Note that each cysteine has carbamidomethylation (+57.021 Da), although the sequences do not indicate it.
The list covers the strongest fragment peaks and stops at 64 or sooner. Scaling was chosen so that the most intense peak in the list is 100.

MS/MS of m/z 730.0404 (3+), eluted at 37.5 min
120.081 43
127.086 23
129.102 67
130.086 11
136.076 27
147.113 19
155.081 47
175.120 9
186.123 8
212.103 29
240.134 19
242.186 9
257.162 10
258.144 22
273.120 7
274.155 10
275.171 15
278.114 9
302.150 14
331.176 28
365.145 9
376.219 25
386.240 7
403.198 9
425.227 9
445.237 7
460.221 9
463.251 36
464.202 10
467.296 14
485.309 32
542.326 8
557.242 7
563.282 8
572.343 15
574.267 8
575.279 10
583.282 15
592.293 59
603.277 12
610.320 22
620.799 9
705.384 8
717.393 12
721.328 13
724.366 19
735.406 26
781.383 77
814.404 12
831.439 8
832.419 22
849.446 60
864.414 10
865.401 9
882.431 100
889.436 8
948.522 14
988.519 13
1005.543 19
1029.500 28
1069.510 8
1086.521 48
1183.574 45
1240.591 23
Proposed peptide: GSLKVSYNVGPGFTGNFSTQK
ID confidence: secure, 99%
Modifications: none
Calculated monoisotopic mass: 2187.0960 Da
Error: +1.5 ppm
Explained intensity: 87%
Neutral mass: 2187.099 Da
Order not fixed by the main ion series: G1-L3
Fragment annotation: {"147.113": "y_1", "275.171": "y_2", "376.219": "y_3", "463.251": "y_4", "610.320": "y_5", "724.366": "y_6", "781.383": "y_7", "882.431": "y_8", "1029.500": "y_9", "1086.521": "y_10", "1183.574": "y_11", "592.293": "y_11^2+", "1240.591": "y_12", "620.799": "y_12^2+", "258.144": "b_3", "386.240": "b_4", "485.309": "b_5", "572.343": "b_6", "735.406": "b_7", "849.446": "b_8", "425.227": "b_8^2+", "948.522": "b_9", "1005.543": "b_10", "129.102": "y_1-H2O", "130.086": "y_1-NH3", "257.162": "y_2-H2O", "445.237": "y_4-H2O", "864.414": "y_8-H2O", "865.401": "y_8-NH3", "583.282": "y_11-H2O^2+", "240.134": "b_3-H2O", "467.296": "b_5-H2O", "717.393": "b_7-H2O", "831.439": "b_8-H2O", "832.419": "b_8-NH3", "127.086": "int. GP-CO", "155.081": "int. GP", "212.103": "int. GPG", "242.186": "int. LK", "273.120": "int. TGN", "278.114": "int. YN", "302.150": "int. PGF", "365.145": "int. SYN", "403.198": "int. PGFT", "460.221": "int. PGFTG", "120.081": "immonium F", "136.076": "immonium Y"}

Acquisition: Experimental condition: run type: standard. Ion dissociation was performed by HCD. No biological sample was used; the peptides were synthesised.